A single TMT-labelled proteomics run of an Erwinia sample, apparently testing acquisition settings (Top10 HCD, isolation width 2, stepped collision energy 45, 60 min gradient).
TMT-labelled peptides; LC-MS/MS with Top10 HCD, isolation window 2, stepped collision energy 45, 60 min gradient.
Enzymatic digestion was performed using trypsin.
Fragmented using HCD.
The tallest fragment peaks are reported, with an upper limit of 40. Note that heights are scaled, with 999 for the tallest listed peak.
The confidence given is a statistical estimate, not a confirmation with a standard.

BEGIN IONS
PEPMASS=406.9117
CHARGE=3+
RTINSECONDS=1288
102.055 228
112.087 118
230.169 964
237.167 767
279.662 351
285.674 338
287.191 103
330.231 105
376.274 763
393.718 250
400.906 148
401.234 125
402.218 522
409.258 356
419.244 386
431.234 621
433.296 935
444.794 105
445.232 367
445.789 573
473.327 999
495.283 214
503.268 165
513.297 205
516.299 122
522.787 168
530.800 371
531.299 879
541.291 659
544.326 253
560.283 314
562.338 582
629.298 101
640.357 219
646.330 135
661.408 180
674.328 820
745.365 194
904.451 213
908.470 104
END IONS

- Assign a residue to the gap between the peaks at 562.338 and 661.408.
  Gap: 99.070 | Match: valine (V) | Residue mass: 99.068

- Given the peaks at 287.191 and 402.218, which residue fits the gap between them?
  Difference 115.027, in line with aspartate (D) (residue mass 115.027).

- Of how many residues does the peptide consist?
  7 residues long.

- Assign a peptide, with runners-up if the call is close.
  [TMT6plex]-GDRVEGK[TMT6plex] 0.90

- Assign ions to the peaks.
  230.169 [whole tag] | 433.296 [y2] | 376.274 [y1] | 541.291 [b3-17] | 562.338 [y3] | 402.218 [b2] | 409.258 [y5^2] | 279.662 [b3^2] | 544.326 [y3-18] | 393.718 [b5^2] | 102.055 [imm(E)] | 640.357 [b4-17] | 661.408 [y4] | 400.906 [precursor-18^3] | 401.234 [precursor-17^3] | 112.087 [imm(R-17)] | 287.191 [b1]

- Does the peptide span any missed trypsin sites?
  1 (after R3).

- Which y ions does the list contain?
  y1, y2, y3, y4 and y5.